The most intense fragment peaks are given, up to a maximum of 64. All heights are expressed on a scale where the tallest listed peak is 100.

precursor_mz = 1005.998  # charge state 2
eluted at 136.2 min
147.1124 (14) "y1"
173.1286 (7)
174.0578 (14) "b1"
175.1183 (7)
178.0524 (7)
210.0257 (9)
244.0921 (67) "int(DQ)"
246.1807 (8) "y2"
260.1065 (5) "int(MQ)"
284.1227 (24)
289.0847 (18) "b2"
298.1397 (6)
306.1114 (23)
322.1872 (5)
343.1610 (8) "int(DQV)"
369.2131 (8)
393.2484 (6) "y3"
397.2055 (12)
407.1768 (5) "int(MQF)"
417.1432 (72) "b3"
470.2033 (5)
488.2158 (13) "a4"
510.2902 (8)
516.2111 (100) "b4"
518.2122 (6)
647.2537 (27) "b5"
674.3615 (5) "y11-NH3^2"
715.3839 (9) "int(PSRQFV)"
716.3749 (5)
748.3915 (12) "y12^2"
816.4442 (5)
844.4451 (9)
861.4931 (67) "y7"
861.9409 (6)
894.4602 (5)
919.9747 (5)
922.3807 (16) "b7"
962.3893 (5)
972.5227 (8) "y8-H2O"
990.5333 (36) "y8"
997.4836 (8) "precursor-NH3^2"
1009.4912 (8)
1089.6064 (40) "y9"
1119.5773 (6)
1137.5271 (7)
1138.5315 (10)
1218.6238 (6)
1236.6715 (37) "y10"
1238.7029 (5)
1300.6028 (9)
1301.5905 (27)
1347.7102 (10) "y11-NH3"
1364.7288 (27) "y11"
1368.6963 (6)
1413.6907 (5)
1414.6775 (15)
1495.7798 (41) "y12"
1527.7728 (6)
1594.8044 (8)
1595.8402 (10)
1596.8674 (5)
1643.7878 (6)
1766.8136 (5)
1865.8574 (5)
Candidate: [Acetyl]-MDQVMQFVEPSRQFVK
Match probability: 0.90
Formula: C89H139N23O26S2 | Calculated monoisotopic mass: 2009.9703 Da | Cleavages seen: 12 of 15 | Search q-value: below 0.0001 | Precursor neutral mass: 2009.981 Da | Order not shown by the fragments: P10-Q13

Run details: Species listed for the study: Homo sapiens and Mus musculus. enzyme=trypsin. The instrument was Q Exactive.